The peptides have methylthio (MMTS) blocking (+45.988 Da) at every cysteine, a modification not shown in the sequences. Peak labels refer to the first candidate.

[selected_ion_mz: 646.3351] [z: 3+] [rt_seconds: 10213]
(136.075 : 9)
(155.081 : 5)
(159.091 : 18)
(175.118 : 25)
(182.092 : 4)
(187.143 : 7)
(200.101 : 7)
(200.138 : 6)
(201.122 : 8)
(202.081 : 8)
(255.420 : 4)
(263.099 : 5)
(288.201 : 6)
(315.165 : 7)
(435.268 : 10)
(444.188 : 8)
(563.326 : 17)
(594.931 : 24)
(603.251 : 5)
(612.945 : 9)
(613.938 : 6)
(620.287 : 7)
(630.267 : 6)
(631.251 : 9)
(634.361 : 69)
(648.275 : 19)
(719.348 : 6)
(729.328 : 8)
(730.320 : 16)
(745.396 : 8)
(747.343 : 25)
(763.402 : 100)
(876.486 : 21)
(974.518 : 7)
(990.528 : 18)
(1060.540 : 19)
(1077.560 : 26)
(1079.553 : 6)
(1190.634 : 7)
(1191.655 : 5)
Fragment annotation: y1 175.12, y2 288.20, y3 435.27, y4 563.33, y5 634.36, y6 763.40, y7 876.49, y8 990.53, y9 1077.56, y10 1190.63, b2 200.10, b5 648.28, b6 747.34, y6-H2O 745.40, y9-NH3 1060.54, b2-H2O 182.09, b4-H2O 444.19, b5-H2O 630.27, b5-NH3 631.25, b6-H2O 729.33, b6-NH3 730.32, a6 719.35, internal-LS 201.12, internal-SN 202.08, internal-FD 263.10, internal-LSN 315.17, immonium W 159.09
Interpretation: QAFDWVLSNIEAQFLR (near certain, 99%)
Mods: none | Monoisotopic mass: 1935.9843 Da | Mass error: -0.4 ppm | Explained intensity: 83% | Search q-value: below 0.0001 | Protein match: DNA-directed RNA polymerase II subunit RPB1 (RPO21, P04050) | Species: Saccharomyces cerevisiae | Neutral mass: 1935.983 Da | Residues whose order the peaks leave open: Q1-A2, F3-W5

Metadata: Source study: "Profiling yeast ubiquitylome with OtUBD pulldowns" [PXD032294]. The biological material was derived from Saccharomyces cerevisiae. The sample: material: whole cell lysate, affinity pulldown eluate; medium: YPD; time: mid-exponential phase. Digestion was done with trypsin. The spectra were recorded on Q Exactive.